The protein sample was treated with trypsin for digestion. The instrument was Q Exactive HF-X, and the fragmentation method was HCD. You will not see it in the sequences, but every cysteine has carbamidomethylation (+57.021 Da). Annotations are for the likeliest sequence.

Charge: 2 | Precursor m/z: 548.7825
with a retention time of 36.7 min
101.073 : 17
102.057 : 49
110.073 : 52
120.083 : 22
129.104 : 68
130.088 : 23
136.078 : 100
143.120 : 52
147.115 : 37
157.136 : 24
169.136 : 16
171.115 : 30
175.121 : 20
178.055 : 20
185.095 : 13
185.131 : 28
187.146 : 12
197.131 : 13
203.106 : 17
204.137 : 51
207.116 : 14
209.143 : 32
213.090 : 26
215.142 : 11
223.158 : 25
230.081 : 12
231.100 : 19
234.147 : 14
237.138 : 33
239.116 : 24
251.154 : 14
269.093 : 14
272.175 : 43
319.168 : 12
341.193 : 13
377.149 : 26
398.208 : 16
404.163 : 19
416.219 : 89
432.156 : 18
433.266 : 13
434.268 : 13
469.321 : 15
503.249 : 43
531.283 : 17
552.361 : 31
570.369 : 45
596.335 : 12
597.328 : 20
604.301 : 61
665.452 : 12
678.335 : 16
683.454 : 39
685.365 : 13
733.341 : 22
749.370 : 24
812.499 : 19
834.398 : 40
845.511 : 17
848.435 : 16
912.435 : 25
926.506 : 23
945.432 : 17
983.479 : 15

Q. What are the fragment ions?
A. Imm-Q at 101.073, Imm-Y at 136.078, a2 at 157.136, y1 at 175.121, b2 at 185.131, y5 at 678.335, y6 at 749.370, y7-CH4SO at 848.435, y7 at 912.435, y8 at 983.479

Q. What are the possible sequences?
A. IAYAM(ox)LQDR, high, 99%
Probably co-isolated: KQVLTIETETSPDGK [z=3] - y1 at 147.115, y2 at 204.137, y3 at 319.168, y4 at 416.219, b4 at 469.321, y5 at 503.249, b5 at 570.369, y6 at 604.301, b6 at 683.454, b7 at 812.499, y8 at 834.398